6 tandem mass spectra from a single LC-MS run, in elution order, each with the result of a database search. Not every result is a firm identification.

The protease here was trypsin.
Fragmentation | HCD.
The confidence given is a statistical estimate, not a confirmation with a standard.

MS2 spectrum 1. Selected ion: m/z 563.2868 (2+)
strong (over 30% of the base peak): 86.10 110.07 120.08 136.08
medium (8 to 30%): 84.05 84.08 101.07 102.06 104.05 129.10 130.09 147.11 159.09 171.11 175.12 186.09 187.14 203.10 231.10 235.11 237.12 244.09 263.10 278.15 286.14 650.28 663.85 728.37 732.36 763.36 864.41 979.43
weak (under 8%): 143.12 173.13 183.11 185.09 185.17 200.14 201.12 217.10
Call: not identified

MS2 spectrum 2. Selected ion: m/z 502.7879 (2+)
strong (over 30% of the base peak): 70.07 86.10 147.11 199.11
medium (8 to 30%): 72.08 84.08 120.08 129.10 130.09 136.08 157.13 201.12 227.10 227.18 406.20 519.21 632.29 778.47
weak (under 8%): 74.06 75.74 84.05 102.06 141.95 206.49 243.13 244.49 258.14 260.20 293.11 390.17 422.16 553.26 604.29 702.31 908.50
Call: unknown

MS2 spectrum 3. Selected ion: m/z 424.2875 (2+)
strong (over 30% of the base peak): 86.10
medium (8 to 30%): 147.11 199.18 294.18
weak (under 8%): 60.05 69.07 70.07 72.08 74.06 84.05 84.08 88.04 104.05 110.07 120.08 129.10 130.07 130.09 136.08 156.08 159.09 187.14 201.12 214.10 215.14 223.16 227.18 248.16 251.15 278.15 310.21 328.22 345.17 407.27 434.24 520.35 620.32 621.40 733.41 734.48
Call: LLTLIFK (probable, 90%)
Peak labels: 74.06: Imm-T | 84.08: Imm-K-NH3 | 86.10: Imm-L/I | 120.08: Imm-F | 129.10: y1-H2O | 130.09: y1-NH3 | 147.11: y1 | 187.14: LT-CO internal | 199.18: a2 | 215.14: LT internal | 227.18: b2 | 294.18: y2 | 310.21: b3-H2O | 328.22: b3 | 407.27: y3 | 520.35: y4 | 621.40: y5 | 734.48: y6

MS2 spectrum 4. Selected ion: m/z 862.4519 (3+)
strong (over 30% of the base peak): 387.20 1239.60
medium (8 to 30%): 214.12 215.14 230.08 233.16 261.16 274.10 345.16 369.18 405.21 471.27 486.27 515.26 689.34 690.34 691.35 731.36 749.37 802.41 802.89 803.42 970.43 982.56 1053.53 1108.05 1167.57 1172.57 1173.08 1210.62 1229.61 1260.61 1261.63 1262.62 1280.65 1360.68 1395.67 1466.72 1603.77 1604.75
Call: not identified

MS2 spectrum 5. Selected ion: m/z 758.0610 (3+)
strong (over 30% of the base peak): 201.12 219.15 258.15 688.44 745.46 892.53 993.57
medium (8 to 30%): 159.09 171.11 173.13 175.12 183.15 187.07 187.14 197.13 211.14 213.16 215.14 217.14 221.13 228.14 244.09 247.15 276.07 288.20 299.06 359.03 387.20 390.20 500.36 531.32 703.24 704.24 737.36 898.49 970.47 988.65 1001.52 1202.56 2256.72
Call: VFGTVTEDMDALTFGSTVLLR (probable, 90%)
Peak labels: 175.12: y1 | 219.15: a2 | 247.15: b2 | 258.15: GTV internal | 288.20: y2 | 387.20: b4-H2O | 500.36: y4 | 688.44: y6 | 745.46: y7 | 892.53: y8 | 993.57: y9

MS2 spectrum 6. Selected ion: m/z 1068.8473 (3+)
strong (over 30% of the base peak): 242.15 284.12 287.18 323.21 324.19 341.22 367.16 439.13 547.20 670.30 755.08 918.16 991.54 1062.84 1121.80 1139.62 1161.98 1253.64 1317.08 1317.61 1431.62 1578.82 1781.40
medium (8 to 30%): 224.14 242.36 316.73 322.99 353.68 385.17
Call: unknown